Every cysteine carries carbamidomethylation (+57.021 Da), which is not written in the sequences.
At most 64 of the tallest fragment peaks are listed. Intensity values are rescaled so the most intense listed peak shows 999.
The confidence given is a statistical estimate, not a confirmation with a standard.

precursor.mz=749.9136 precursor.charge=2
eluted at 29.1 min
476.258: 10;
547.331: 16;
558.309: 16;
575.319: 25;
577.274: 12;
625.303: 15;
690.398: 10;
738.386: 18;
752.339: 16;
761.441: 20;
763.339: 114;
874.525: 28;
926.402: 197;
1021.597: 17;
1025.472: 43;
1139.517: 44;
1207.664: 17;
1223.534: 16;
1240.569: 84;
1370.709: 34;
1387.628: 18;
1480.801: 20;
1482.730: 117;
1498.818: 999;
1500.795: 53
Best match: unassigned
Neutral mass: 1497.813 Da

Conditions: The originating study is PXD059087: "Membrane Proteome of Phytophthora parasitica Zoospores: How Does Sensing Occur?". The sample was prepared from Phytophthora nicotianae. The sample: material: zoospore flagella membrane fraction; time: zoospore stage; medium: V8 liquid medium, then 2% water agar for 7 days, zoospores released in water; extract: membrane-enriched (Mem-PER), SDS-PAGE gel band in-gel tryptic digest. Peptides were produced with trypsin as the protease. Instrument | timsTOF Pro.